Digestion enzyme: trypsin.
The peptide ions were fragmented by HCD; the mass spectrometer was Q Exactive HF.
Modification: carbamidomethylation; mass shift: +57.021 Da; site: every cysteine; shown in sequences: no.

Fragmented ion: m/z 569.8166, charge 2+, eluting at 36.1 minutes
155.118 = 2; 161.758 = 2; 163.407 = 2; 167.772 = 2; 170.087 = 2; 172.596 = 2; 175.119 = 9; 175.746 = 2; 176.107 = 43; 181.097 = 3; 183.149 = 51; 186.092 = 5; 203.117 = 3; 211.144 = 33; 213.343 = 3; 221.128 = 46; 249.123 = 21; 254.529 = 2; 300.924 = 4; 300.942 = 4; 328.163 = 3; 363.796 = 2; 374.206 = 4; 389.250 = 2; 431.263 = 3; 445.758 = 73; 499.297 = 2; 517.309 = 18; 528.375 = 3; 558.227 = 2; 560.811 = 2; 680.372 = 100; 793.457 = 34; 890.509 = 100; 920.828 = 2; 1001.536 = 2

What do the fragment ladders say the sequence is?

The precursor appears at m/z 569.8166 with charge 2+; its neutral mass is 1137.619 Da.

y ions: C-terminus first, starting mass water plus a proton (19.018):
y1 175.119: +156.101 = R
y? 389.250: +214.131 = maybe L/I + T; order not shown
y? 517.309: +128.059 = Q
y? 680.372: +163.063 = Y
y? 793.457: +113.085 = L/I
y? 890.509: +97.052 = P
Mass difference, last y ion to MH+: 248.12 = maybe F + T; order not shown

Putting the steps together: (248.12 Da)PLYQ(214.131 Da)R. This is not a full sequence. L = Leu or Ile.

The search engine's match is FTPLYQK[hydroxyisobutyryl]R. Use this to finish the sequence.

FT weighs 248.116, for the gap of 248.12.
K[hydroxyisobutyryl] weighs 214.132, for the gap of 214.131.
Its calculated mass is 1137.618 Da, and the precursor gives 1137.619.

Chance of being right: 90%
Fragment ions: {"y1": 175.119, "internal-PL-CO": 183.149, "internal-PL": 211.144, "a2": 221.128, "b2": 249.123, "b3-H2O": 328.163, "internal-PLY": 374.206, "y2": 389.250, "y6^2+": 445.758, "y3-H2O": 499.297, "y3": 517.309, "p-H2O^2+": 560.811, "y4": 680.372, "y5": 793.457, "y6": 890.509}